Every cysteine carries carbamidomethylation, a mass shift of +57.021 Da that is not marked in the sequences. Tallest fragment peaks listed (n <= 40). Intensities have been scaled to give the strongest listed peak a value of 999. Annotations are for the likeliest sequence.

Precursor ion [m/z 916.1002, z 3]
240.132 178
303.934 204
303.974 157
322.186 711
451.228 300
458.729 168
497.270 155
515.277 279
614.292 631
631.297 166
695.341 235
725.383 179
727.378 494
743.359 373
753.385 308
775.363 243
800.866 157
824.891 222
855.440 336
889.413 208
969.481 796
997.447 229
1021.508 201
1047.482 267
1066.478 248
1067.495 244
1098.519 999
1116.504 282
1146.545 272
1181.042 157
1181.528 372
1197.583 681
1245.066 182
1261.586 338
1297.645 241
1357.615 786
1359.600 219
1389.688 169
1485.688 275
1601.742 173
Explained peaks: 322.186 -> y2; 451.228 -> y3; 614.292 -> y4; 727.378 -> y5; 855.440 -> y6; 969.481 -> y7; 1098.519 -> y8; 1197.583 -> y9; 1357.615 -> y10; 1485.688 -> y11; 743.359 -> y11²⁺; 800.866 -> y12²⁺; 997.447 -> y15²⁺; 1116.504 -> y17²⁺; 1181.042 -> y18²⁺; 1245.066 -> y19²⁺; 515.277 -> b5; 753.385 -> b7; 458.729 -> b8²⁺; 1047.482 -> b9; 1146.545 -> b10; 1261.586 -> b11; 631.297 -> b11²⁺; 1389.688 -> b12; 695.341 -> b12²⁺; 775.363 -> b13²⁺; 824.891 -> b14²⁺; 889.413 -> b15²⁺; 240.132 -> b3-H2O; 497.270 -> b5-H2O
Top hit: GSIKETHYMVDKCVENQIYEFR (confidence 0.99)
PTMs: only the fixed ones; Formula: C120H184N32O38S2; Error: -3.7 ppm; Source protein: Titin (Ttn, A2ASS6); Protein positions: 19942-19963; Species: Mus musculus; Precursor neutral mass: 2745.279 Da; Order not fixed by the main ion series: G1-I3, T6-H7, F21-R22

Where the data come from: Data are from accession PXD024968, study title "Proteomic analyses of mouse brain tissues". Sample origin: Mus musculus. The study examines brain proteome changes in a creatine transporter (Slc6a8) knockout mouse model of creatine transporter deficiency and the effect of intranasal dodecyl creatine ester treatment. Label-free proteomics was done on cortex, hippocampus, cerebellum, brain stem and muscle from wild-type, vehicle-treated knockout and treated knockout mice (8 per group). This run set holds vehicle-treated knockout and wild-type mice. The digest was prepared with trypsin. MS2 spectra: HCD, acquired on Q Exactive HF.